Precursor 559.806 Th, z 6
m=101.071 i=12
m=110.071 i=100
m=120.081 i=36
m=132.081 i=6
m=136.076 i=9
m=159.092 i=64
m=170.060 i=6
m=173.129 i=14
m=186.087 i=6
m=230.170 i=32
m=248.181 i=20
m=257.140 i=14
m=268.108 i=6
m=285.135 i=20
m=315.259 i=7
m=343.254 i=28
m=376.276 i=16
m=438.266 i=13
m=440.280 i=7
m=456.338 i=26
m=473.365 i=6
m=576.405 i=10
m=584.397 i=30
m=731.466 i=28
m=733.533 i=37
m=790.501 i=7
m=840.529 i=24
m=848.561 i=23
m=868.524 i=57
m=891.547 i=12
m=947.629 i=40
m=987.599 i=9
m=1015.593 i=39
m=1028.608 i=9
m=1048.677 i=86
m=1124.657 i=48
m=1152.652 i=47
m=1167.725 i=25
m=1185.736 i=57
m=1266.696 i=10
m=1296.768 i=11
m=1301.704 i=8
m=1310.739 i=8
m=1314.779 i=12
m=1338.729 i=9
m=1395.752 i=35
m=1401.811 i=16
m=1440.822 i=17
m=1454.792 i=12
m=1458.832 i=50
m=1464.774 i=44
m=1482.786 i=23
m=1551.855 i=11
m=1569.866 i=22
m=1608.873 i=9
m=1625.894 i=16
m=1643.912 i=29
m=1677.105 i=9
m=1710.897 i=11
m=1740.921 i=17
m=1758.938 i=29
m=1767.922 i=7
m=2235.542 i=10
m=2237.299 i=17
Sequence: [TMT6plex]-LIQFHFHWGSLDGQGSEHTVDK[TMT6plex]K[TMT6plex] (confidence 0.99)
Monoisotopic mass: 3352.7925 Da; Intensity explained: 87%; Bond coverage: 22 of 22; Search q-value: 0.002; From protein: Carbonic anhydrase 2 (CA2, P00918); Position in protein: 90-112; Taxon: Homo sapiens; Order taken from the database: none
Interpreted peaks:
m=101.071 i=12 [immonium Q]
m=110.071 i=100 [immonium H]
m=120.081 i=36 [immonium F]
m=132.081 i=6 [none]
m=136.076 i=9 [none]
m=159.092 i=64 [immonium W]
m=170.060 i=6 [none]
m=173.129 i=14 [none]
m=186.087 i=6 [GQ internal]
m=230.170 i=32 [cleaved tag]
m=248.181 i=20 [none]
m=257.140 i=14 [FH-CO internal]
m=268.108 i=6 [none]
m=285.135 i=20 [FH internal]
m=315.259 i=7 [a1]
m=343.254 i=28 [b1]
m=376.276 i=16 [y1]
m=438.266 i=13 [none]
m=440.280 i=7 [none]
m=456.338 i=26 [b2]
m=473.365 i=6 [none]
m=576.405 i=10 [none]
m=584.397 i=30 [b3]
m=731.466 i=28 [b4]
m=733.533 i=37 [y2]
m=790.501 i=7 [none]
m=840.529 i=24 [a5]
m=848.561 i=23 [y3]
m=868.524 i=57 [b5]
m=891.547 i=12 [none]
m=947.629 i=40 [y4]
m=987.599 i=9 [a6]
m=1015.593 i=39 [b6]
m=1028.608 i=9 [none]
m=1048.677 i=86 [y5]
m=1124.657 i=48 [a7]
m=1152.652 i=47 [b7]
m=1167.725 i=25 [y6-H2O]
m=1185.736 i=57 [y6]
m=1266.696 i=10 [none]
m=1296.768 i=11 [y7-H2O]
m=1301.704 i=8 [none]
m=1310.739 i=8 [a8]
m=1314.779 i=12 [y7]
m=1338.729 i=9 [b8]
m=1395.752 i=35 [b9]
m=1401.811 i=16 [y8]
m=1440.822 i=17 [y9-H2O]
m=1454.792 i=12 [a10]
m=1458.832 i=50 [y9]
m=1464.774 i=44 [b10-H2O]
m=1482.786 i=23 [b10]
m=1551.855 i=11 [none]
m=1569.866 i=22 [y10-NH3]
m=1608.873 i=9 [none]
m=1625.894 i=16 [y11-H2O]
m=1643.912 i=29 [y11]
m=1677.105 i=9 [none]
m=1710.897 i=11 [b12]
m=1740.921 i=17 [y12-H2O]
m=1758.938 i=29 [y12]
m=1767.922 i=7 [b13]
m=2235.542 i=10 [none]
m=2237.299 i=17 [none]

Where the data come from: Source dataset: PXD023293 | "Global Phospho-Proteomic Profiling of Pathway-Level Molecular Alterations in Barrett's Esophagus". Sample: Homo sapiens. Conditions of this sample: material: esophageal biopsy; multiplexed: Barrett's esophagus, paired adjacent normal and non-Barrett's control biopsies. Proteins were digested with trypsin. Instrument = Q Exactive HF-X. These are deconvoluted peaks, so an ion of higher charge, the precursor included, can appear at its 1+ m/z.